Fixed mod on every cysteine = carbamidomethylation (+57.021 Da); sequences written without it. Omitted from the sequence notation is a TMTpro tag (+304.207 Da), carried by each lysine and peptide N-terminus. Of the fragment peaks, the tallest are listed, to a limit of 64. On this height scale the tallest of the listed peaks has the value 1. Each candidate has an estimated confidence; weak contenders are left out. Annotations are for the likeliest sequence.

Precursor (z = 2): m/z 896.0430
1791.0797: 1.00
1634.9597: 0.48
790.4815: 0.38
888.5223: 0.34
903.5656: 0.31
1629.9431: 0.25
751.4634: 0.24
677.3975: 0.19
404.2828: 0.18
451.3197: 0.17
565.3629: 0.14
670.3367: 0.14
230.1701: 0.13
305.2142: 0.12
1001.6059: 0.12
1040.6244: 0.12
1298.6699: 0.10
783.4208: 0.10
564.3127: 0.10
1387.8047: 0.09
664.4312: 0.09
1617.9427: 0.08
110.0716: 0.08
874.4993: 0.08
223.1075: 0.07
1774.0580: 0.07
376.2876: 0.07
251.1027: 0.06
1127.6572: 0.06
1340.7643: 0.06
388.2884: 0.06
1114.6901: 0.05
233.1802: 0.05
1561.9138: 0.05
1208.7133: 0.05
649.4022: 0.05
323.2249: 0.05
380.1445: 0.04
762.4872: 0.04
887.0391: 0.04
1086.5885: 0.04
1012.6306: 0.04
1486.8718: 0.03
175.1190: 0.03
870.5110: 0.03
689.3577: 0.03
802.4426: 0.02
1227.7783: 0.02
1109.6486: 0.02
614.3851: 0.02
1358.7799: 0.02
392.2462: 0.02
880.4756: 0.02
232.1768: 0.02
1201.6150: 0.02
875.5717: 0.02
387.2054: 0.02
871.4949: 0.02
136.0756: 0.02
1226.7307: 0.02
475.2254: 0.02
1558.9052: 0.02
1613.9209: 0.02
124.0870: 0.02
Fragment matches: y1 (451.3197) | y2 (565.3629) | y3 (664.4312) | y4 (751.4634) | y5 (888.5223) | y6 (1001.6059) | y7 (1114.6901) | y8 (1227.7783) | y8++ (614.3851) | y9 (1387.8047) | b1 (404.2828) | b2 (564.3127) | b3 (677.3975) | b4 (790.4815) | b5 (903.5656) | b6 (1040.6244) | b7 (1127.6572) | b8 (1226.7307) | b9 (1340.7643) | y5-H2O (870.5110) | y5-NH3 (871.4949) | b7-H2O (1109.6486) | b8-H2O (1208.7133) | a1 (376.2876) | a3 (649.4022) | a4 (762.4872) | a5 (875.5717) | a6 (1012.6306) | prec-H2O++ (887.0391) | prec (1791.0797) | internal CLL (387.2054) | H immonium (110.0716) | whole tag (305.2142)
Possible identities:
* VCLLIHSVNK (0.99)
Modified residues: only the fixed ones; Formula: C68[13C]14H141N17[15N]4O20S; Backbone bonds with an ion: 9 of 9; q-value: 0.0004; Protein: Myotilin isoform X1 (MYOT, A0A9F2NW81); Position in protein: 425-434; Organism: Python bivittatus; Precursor neutral mass: 1790.071 Da; Residues whose order the peaks leave open: none

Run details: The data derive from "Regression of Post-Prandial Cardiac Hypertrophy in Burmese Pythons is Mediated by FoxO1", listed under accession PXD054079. Sample origin: Python bivittatus. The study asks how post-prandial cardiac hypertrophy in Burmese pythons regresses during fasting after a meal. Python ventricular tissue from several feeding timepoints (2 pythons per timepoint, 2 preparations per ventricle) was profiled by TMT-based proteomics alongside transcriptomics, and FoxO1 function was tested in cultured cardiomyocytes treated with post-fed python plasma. Conditions of this sample: material: heart ventricle tissue; mixed: pooled feeding timepoints (TMT multiplex). Proteins were digested with trypsin. Instrument: Q Exactive HF-X. The software merged each recognised isotope cluster into one peak at charge 1.